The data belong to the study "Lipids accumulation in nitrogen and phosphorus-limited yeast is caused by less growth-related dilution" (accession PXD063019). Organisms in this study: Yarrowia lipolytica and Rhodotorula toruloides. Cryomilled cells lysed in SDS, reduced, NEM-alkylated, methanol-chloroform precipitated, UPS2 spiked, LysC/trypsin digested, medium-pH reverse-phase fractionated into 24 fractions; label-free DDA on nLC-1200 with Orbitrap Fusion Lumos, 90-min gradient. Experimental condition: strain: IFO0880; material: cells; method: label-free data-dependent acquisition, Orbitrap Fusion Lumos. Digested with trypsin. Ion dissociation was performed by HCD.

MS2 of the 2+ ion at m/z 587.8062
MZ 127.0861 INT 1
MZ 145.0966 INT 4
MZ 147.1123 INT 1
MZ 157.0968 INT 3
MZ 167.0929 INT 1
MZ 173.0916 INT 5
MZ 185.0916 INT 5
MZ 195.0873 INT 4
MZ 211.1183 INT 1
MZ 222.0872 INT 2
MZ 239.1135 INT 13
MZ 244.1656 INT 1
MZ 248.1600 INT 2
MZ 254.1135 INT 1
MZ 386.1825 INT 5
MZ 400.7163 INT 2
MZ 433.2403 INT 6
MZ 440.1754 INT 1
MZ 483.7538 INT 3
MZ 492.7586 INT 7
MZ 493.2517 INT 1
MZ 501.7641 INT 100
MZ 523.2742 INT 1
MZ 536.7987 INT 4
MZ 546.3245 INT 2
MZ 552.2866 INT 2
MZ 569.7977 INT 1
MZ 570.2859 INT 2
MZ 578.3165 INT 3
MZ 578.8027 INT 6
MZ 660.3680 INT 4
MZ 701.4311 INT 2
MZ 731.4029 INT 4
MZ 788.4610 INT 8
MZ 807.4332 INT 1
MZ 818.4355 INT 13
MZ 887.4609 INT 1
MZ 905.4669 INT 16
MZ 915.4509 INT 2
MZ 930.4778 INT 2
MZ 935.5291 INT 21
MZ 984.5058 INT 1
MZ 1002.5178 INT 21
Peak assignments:
147.11 → y1
248.16 → y2
433.24 → y4
546.32 → y5
660.37 → y6
731.40 → y7
818.44 → y8
905.47 → y9
1002.52 → y10
501.76 → y10^2+
552.29 → y11^2+
173.09 → b2
400.72 → y8-H2O^2+
887.46 → y9-H2O
984.51 → y10-H2O
492.76 → y10-H2O^2+
493.25 → y10-NH3^2+
145.10 → a2
578.80 → p-H2O^2+
157.10 → int PS-CO
185.09 → int PS
570.29 → int PSSANI
Candidate sequences: {"ATPSSANIGQTK": 0.99}
Molecular formula: C48H83N15O19 | Calculated mass: 1173.5990 Da | Share of listed intensity explained: 73% | Peptide ends: one end was not made by the enzyme